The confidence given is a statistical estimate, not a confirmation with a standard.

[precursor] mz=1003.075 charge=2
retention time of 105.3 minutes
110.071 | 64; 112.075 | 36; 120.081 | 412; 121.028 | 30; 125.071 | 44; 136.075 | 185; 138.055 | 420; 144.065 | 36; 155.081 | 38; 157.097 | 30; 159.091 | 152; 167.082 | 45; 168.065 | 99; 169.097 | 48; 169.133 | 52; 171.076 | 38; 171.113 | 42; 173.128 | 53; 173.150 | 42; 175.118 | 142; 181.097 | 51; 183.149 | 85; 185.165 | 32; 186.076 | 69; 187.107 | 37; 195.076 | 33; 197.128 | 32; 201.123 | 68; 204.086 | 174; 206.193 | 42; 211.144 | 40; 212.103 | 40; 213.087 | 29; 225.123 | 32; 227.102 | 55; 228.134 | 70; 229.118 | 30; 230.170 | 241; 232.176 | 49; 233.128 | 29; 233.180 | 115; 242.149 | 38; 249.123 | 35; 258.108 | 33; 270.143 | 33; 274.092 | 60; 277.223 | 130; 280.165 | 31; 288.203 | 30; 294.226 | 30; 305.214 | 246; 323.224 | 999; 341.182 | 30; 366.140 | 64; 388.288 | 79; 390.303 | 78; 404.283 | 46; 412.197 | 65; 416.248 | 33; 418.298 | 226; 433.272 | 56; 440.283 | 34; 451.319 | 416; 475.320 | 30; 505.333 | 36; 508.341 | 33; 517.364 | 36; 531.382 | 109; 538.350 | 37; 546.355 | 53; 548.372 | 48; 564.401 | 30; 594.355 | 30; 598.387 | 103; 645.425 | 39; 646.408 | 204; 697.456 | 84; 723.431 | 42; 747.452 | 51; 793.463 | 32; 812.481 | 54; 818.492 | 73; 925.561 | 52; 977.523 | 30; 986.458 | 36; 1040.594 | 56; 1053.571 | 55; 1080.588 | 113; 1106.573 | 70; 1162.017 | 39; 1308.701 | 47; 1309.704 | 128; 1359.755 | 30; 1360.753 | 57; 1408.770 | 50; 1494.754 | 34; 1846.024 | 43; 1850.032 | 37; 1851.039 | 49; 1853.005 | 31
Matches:
#1 [+304.2071]-LLDTAFDLDVFK[+304.2071], probability 99%
PTMs: a TMTpro tag on the N-terminus and a TMTpro tag on K12; Formula: C82[13C]14H151N15[15N]4O26; Cleavages seen: 11 of 11; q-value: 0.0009; Organism: Homo sapiens; Measured neutral mass: 2004.135 Da; Residues whose order the peaks leave open: none
Matched peaks:
120.081 → Imm-F
305.214 → whole tag
390.303 → a1
418.298 → b1
451.319 → y1
531.382 → b2
598.387 → y2
646.408 → b3
697.456 → y3
747.452 → b4
812.481 → y4
818.492 → b5
925.561 → y5
1040.594 → y6
1080.588 → b7
1308.701 → b9
1359.755 → y9

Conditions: Source species: Homo sapiens. Proteins were digested with trypsin. Data were collected with HCD fragmentation on Orbitrap Exploris 480.